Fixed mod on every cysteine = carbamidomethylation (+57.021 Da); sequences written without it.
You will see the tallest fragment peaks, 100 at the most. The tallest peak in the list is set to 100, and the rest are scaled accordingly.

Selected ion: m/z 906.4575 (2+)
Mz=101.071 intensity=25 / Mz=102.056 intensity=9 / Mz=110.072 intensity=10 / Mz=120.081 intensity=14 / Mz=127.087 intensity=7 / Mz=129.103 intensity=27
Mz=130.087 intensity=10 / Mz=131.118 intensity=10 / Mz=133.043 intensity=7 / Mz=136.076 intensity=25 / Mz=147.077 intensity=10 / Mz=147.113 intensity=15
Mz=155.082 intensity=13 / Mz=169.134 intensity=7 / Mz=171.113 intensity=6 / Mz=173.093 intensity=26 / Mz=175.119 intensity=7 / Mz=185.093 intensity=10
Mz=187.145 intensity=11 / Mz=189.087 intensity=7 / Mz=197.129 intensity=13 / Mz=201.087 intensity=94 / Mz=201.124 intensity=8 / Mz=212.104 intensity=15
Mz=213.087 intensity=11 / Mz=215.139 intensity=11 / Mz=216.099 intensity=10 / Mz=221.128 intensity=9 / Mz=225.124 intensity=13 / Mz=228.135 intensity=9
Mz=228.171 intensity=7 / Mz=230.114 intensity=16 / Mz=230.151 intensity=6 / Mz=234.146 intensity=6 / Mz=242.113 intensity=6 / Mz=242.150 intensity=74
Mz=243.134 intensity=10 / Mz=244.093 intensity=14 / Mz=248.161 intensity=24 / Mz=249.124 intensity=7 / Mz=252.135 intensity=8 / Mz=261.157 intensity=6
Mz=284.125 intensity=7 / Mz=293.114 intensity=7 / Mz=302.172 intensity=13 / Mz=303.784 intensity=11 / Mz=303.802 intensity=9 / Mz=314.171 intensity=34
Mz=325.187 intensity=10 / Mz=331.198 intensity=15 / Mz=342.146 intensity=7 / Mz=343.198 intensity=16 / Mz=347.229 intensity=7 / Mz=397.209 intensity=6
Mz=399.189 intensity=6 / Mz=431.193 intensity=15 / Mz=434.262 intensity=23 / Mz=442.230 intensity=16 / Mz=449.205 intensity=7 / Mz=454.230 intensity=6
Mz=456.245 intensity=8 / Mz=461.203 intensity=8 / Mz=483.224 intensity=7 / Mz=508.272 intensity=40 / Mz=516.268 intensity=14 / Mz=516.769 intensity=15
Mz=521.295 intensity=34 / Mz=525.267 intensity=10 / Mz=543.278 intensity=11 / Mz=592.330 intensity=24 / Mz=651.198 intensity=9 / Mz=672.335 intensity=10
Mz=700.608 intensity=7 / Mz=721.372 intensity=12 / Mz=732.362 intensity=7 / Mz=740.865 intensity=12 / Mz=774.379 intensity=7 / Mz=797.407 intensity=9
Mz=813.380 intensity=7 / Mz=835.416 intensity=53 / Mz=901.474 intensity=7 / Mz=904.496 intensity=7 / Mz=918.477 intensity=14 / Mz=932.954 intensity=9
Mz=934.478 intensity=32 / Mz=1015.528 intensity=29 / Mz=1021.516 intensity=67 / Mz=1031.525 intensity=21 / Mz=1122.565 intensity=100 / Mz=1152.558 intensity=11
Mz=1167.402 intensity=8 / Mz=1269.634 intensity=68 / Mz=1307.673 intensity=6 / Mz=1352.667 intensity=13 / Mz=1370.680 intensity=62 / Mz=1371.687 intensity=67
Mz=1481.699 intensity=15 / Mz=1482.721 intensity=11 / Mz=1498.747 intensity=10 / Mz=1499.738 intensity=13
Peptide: AELQTFTSVNEASSVTK, almost certain, 99%
PTMs: none
Molecular formula: C77H126N20O30
Calculated mass: 1810.8949 Da
Explained intensity: 68%
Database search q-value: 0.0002
Protein: Uncharacterized protein LOC116306573 (LOC116306573, A0A6P8J3B7)
Protein positions: 358-374
Residues whose order the peaks leave open: A1-E2
Explained peaks: {"y1": 147.113, "y2": 248.161, "y3": 347.229, "y4": 434.262, "y5": 521.295, "y6": 592.330, "y7": 721.372, "y8": 835.416, "y9": 934.478, "y10": 1021.516, "y11": 1122.565, "y12": 1269.634, "y13": 1370.680, "y14": 1498.747, "b2": 201.087, "b3": 314.171, "b4": 442.230, "b5": 543.278, "y1-H2O": 129.103, "y1-NH3": 130.087, "y2-H2O": 230.151, "y13-H2O": 1352.667, "y14-NH3": 1481.699, "y14-H2O²⁺": 740.865, "y15-H2O²⁺": 797.407, "b5-H2O": 525.267, "b6-H2O": 672.335, "a2": 173.093, "int(TS)": 189.087, "int(VT)": 201.124, "int(QT-H2O)": 212.104, "int(EL-CO)": 215.139, "int(NE-CO)": 216.099, "int(TF-CO)": 221.128, "int(EL-H2O)": 225.124, "int(QT)": 230.114, "int(LQ)": 242.150, "int(EL)": 243.134, "int(NE)": 244.093, "int(TF)": 249.124, "int(LQT-H2O)": 325.187, "int(LQT)": 343.198, "immonium Q": 101.071, "immonium E": 102.056, "immonium F": 120.081, "y13+i": 1371.687, "y14+i": 1499.738}

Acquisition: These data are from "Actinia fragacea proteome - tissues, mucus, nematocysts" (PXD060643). Material from Actinia fragacea was analysed. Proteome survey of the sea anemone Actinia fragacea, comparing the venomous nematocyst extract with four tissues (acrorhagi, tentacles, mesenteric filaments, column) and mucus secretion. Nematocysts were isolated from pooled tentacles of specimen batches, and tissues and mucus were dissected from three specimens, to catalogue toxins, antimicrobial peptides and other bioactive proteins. Sample conditions: extract: SDT buffer protein extract, trypsin digest. Protease: trypsin. Acquisition details: instrument Q Exactive HF, fragmentation HCD.